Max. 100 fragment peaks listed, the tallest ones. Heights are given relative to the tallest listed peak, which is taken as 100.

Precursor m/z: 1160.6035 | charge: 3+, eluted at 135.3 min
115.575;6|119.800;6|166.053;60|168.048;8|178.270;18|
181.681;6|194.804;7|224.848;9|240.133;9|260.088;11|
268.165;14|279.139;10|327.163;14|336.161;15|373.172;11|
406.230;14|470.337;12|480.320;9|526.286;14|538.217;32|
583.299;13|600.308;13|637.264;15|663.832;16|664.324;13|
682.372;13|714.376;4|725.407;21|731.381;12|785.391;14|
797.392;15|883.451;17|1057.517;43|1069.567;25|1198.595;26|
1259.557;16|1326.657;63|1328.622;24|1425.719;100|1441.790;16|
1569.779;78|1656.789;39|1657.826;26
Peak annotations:
406.230	y(4)+
682.372	y(6)+
797.392	y(7)+
1057.517	y(9)+
1569.779	y(14)+
785.391	y(14)++
1656.789	y(15)+
240.133	b(2)+
725.407	b(6)+
883.451	b(8)+
1069.567	b(10)+
1198.595	b(11)+
1326.657	b(12)+
663.832	b(12)++
1425.719	b(13)+
526.286	b(10)-H2O++
Peptide matches:
1) [Gln->pyro-Glu]-QKPFQLSASVEQVLATLSPTLNSPYDLYGTTK | 90%
Chemical formula: C158H247N37O51; Calculated monoisotopic mass: 3478.7872 Da; Share of listed intensity explained: 56%; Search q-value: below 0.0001

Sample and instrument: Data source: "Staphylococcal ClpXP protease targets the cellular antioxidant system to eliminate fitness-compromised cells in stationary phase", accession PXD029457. The analysed material came from Staphylococcus aureus. Digestion of the proteins employed trypsin. Analysis was carried out on Orbitrap Fusion Lumos.